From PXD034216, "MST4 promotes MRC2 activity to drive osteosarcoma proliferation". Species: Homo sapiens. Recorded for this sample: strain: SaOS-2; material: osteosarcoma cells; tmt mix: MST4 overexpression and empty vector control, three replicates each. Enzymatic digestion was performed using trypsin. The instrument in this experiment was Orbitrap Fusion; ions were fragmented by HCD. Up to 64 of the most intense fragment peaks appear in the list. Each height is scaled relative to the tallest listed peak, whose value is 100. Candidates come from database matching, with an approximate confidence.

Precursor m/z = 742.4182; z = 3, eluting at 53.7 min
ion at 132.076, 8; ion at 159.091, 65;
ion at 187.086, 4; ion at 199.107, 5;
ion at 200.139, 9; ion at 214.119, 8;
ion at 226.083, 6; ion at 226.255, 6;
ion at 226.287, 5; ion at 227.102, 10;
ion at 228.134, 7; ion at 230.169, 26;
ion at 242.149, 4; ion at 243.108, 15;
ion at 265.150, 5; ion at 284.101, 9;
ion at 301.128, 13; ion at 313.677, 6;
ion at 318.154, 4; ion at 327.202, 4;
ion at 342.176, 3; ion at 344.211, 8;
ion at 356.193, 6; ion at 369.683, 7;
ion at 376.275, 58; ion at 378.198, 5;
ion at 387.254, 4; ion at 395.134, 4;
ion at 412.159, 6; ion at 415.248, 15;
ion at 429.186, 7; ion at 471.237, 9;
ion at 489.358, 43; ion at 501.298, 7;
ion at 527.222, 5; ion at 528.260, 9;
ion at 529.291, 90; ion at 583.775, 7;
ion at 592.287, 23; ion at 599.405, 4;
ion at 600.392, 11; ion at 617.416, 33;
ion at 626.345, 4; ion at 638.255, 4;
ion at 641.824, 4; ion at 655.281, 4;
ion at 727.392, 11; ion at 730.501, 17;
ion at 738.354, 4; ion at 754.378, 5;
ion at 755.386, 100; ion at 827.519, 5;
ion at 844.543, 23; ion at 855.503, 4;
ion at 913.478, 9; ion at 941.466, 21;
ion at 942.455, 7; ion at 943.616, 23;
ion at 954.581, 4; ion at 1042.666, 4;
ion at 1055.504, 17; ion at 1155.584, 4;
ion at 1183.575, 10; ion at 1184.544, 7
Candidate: [+229.1629]-NANPEWNQVVNLQIK[+229.1629] [99%]
Modified residues: a TMT 6/10/11-plex tag on the N-terminus and a TMT 6/10/11-plex tag on K15 | Chemical formula: C94[13C]8H163N25[15N]2O28 | Calculated mass: 2224.2370 Da | Bonds covered: 14 of 14 | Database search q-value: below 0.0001 | Neutral mass: 2224.233 Da | Order not fixed by the main ion series: none
Explained peaks:
ion at 132.076, 8 (?); ion at 159.091, 65 (imm W);
ion at 187.086, 4 (?); ion at 199.107, 5 (internal PE-CO);
ion at 200.139, 9 (internal QV-CO); ion at 214.119, 8 (internal VN);
ion at 226.083, 6 (?); ion at 226.255, 6 (?);
ion at 226.287, 5 (?); ion at 227.102, 10 (internal PE);
ion at 228.134, 7 (internal QV); ion at 230.169, 26 (tag ion);
ion at 242.149, 4 (internal LQ); ion at 243.108, 15 (internal NQ);
ion at 265.150, 5 (?); ion at 284.101, 9 (?);
ion at 301.128, 13 (internal WN); ion at 313.677, 6 (?);
ion at 318.154, 4 (?); ion at 327.202, 4 (internal QVV);
ion at 342.176, 3 (internal NQV); ion at 344.211, 8 (b1);
ion at 356.193, 6 (internal NLQ); ion at 369.683, 7 (?);
ion at 376.275, 58 (y1); ion at 378.198, 5 (?);
ion at 387.254, 4 (a2); ion at 395.134, 4 (?);
ion at 412.159, 6 (?); ion at 415.248, 15 (b2);
ion at 429.186, 7 (internal WNQ); ion at 471.237, 9 (?);
ion at 489.358, 43 (y2); ion at 501.298, 7 (a3);
ion at 527.222, 5 (internal NPEW); ion at 528.260, 9 (?);
ion at 529.291, 90 (b3); ion at 583.775, 7 (?);
ion at 592.287, 23 (?); ion at 599.405, 4 (y3-H2O);
ion at 600.392, 11 (y3-NH3); ion at 617.416, 33 (y3);
ion at 626.345, 4 (b4); ion at 638.255, 4 (?);
ion at 641.824, 4 (?); ion at 655.281, 4 (internal PEWNQ);
ion at 727.392, 11 (a5); ion at 730.501, 17 (y4);
ion at 738.354, 4 (b5-NH3); ion at 754.378, 5 (?);
ion at 755.386, 100 (b5); ion at 827.519, 5 (y5-NH3);
ion at 844.543, 23 (y5); ion at 855.503, 4 (?);
ion at 913.478, 9 (?); ion at 941.466, 21 (b6);
ion at 942.455, 7 (?); ion at 943.616, 23 (y6);
ion at 954.581, 4 (?); ion at 1042.666, 4 (?);
ion at 1055.504, 17 (b7); ion at 1155.584, 4 (?);
ion at 1183.575, 10 (b8); ion at 1184.544, 7 (?)